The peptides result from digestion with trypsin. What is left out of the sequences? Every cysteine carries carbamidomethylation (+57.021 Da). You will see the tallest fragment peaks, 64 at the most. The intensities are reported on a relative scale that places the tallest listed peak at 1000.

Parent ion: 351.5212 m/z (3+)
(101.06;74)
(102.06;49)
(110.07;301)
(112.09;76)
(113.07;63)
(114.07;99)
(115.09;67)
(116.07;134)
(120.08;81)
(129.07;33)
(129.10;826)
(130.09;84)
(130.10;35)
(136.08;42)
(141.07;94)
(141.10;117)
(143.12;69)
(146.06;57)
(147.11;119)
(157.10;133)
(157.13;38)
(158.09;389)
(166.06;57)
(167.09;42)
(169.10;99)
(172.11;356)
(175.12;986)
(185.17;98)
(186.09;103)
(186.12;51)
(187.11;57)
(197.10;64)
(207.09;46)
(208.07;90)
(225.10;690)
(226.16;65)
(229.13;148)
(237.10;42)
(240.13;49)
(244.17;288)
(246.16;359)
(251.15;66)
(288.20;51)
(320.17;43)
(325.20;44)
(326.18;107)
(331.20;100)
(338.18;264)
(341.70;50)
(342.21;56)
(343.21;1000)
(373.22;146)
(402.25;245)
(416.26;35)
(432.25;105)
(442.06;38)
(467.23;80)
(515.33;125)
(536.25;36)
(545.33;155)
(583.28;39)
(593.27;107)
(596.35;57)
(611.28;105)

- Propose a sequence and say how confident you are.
  SHLESGVPAR 99%

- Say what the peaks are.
  343.21 = y3+; 175.12 = y1+; 129.10 = internal GV-CO; 225.10 = b2+; 158.09 = y1-NH3+; 246.16 = y2+; 172.11 = y3++; 110.07 = imm(H); 338.18 = b3+; 229.13 = y2-NH3+; 157.10 = internal GV; 141.10 = internal PA-CO; 593.27 = b6-H2O+; 326.18 = y3-NH3+; 611.28 = b6+; 169.10 = internal PA; 467.23 = b4+; 112.09 = imm(R-NH3); 251.15 = internal HL; 197.10 = a2+; 102.06 = imm(E); 207.09 = b2-H2O+; 325.20 = y3-H2O+; 320.17 = b3-H2O+; 583.28 = a6+; 536.25 = b5-H2O+

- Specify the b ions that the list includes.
  b2, b3, b4 and b6.

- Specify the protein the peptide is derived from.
  Immunglobulin light chain variable region (F8SQR5), residues 52 to 61.

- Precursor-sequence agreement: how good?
  Expected m/z 351.5210; deviation +0.7 ppm.

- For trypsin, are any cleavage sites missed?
  The peptide contains none.